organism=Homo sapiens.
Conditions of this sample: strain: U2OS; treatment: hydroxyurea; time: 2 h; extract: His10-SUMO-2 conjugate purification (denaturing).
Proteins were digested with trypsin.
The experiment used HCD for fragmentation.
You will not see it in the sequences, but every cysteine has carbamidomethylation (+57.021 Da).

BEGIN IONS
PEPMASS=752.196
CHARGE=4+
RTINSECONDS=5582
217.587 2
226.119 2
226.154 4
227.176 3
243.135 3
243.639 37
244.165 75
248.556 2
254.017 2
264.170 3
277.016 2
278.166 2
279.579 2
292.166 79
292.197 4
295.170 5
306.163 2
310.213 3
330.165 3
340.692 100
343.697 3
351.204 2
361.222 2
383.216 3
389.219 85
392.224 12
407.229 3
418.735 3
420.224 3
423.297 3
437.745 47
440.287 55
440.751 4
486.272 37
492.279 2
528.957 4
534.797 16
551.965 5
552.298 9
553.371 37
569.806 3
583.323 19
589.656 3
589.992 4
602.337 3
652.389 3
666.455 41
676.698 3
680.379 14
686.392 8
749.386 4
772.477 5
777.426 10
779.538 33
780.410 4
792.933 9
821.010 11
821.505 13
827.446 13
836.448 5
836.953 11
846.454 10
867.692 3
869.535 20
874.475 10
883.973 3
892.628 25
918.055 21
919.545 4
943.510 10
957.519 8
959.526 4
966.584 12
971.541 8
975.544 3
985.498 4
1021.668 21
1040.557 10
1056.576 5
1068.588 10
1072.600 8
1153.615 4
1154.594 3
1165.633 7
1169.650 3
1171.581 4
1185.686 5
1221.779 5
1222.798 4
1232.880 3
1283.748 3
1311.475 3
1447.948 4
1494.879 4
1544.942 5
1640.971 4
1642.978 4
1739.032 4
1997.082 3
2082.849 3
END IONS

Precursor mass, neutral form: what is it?
A neutral mass of 3004.755 Da follows from (m/z − 1.00728) × 4.

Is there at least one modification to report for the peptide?
The answer is no.

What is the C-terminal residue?
K (lysine).

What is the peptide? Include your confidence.
1. VTPPPPPPPPPPPPPPPQSLELLLLPVPK (99%)

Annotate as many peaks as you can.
[(226.154, "y2-H2O"), (244.165, "y2"), (292.166, "int PPP"), (310.213, "int LPV"), (330.165, "int SLE"), (389.219, "int PPPP"), (420.224, "int PPPQ"), (423.297, "int LLPV"), (440.287, "y4"), (486.272, "int PPPPP"), (492.279, "b5"), (553.371, "y5"), (583.323, "int PPPPPP"), (666.455, "y6"), (686.392, "b7"), (772.477, "y14++"), (779.538, "y7"), (821.010, "y15++"), (821.505, "y15++ 13C"), (869.535, "y16++"), (892.628, "y8"), (918.055, "y17++"), (959.526, "b10-H2O"), (966.584, "y18++"), (1021.668, "y9"), (1056.576, "b11-H2O"), (1221.779, "y11")]

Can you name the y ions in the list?
y2, y4, y5, y6, y7, y8, y9, y11, y14, y15, y16, y17 and y18.